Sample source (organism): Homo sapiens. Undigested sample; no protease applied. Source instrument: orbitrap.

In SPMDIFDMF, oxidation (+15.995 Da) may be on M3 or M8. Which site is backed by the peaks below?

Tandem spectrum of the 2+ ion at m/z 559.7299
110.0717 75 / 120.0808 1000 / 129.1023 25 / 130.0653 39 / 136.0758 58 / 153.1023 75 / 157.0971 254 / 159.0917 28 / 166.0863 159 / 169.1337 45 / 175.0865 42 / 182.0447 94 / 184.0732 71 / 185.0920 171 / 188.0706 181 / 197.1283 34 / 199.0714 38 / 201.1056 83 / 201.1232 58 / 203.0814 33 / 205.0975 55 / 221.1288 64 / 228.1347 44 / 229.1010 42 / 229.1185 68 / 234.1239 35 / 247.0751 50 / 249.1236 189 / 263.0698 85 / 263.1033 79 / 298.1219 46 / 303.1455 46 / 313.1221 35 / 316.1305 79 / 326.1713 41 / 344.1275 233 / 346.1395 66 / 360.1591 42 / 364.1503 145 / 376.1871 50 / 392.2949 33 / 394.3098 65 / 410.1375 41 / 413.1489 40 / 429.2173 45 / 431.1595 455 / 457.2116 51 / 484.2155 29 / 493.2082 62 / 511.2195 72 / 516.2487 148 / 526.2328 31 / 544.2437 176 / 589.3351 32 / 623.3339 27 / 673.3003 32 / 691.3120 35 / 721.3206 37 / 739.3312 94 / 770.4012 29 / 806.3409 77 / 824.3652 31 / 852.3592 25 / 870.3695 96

With the modification on M8 there is a fit to b(3) at 316.1305, b(4) at 431.1595 and b(5) at 544.2437; with it on M3 there is not. The peptide is SPMDIFDM(ox)F; the site is M8.

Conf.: very strong
Interpreted peaks: 120.0808 immonium F; 431.1595 b(4); 157.0971 a(2); 344.1275 internal-PMD; 249.1236 y(2)-64; 544.2437 b(5); 185.0920 b(2); 166.0863 y(1); 516.2487 a(5); 364.1503 y(3)-64; 870.3695 y(7)-64; 739.3312 y(6)-64; 263.0698 internal-DM(ox); 201.1056 internal-PM-28; 316.1305 b(3); 263.1033 internal-FD; 806.3409 b(7); 511.2195 y(4)-64; 229.1185 internal-DI; 201.1232 internal-DI-28; 457.2116 internal-PMDI; 376.1871 internal-DIF; 247.0751 internal-MD; 298.1219 b(3)-18; 229.1010 internal-PM; 360.1591 internal-MDI; 410.1375 y(3)-18; 413.1489 b(4)-18; 691.3120 b(6); 313.1221 y(2); 673.3003 b(6)-18; 526.2328 b(5)-18